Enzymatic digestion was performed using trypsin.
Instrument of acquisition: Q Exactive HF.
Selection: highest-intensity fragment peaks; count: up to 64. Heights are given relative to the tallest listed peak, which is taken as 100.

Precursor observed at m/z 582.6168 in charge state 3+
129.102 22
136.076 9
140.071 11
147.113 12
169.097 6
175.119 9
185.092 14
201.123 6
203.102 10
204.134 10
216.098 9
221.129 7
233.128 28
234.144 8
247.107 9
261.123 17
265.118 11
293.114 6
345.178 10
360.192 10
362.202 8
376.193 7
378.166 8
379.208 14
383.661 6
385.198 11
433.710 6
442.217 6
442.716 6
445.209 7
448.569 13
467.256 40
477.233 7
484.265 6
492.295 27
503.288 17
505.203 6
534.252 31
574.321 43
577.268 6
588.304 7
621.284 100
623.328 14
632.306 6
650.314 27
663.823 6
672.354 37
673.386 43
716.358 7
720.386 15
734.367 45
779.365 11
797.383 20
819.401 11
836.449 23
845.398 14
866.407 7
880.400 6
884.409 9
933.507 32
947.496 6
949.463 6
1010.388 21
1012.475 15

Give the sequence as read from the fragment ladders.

The precursor at m/z 582.6168 with charge 3+ has a neutral mass of 1744.829 Da.

y-ion series, C-terminus onward, starting at 19.018 (water plus a proton):
y1 147.113: +128.095 = K
y2 234.144: +87.031 = S
y3 362.202: +128.058 = Q
y4 477.233: +115.031 = D
y5 534.252: +57.019 = G
y6 621.284: +87.032 = S
y7 734.367: +113.083 = L/I
y9 949.463: +215.096 = maybe N + T, or Q + S; order not shown
Mass difference, last y ion to MH+: 796.37 = an unresolved gap

From the N-terminus, the b series, with one proton (1.007) as its origin:
b ion 650.314: +649.307 = an unresolved gap
b ion 797.383: +147.069 = F
b ion 884.409: +87.026 = S
b ion 1012.475: +128.066 = Q

That gives <gap 649.307>FSQLSGDQSK; these steps do not settle the rest. Leu and Ile weigh the same, so both are written L.

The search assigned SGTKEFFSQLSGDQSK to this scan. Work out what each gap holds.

SGTKEF accounts for the 649.307 gap (calc. 649.307).
Total: 1744.827 Da calculated, 1744.829 Da from the precursor.

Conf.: 99%
Ion assignments:
621.284	y6
734.367	y7
534.252	y5
650.314	b6
129.102	y1-H2O
797.383	b7
1012.475	b9
845.398	y8-NH3
147.113	y1
779.365	b7-H2O
345.178	y3-NH3
884.409	b8
362.202	y3
234.144	y2
477.233	y4
716.358	y7-H2O
866.407	b8-H2O
632.306	b6-H2O
442.716	b8++
949.463	y9
433.710	b8-H2O++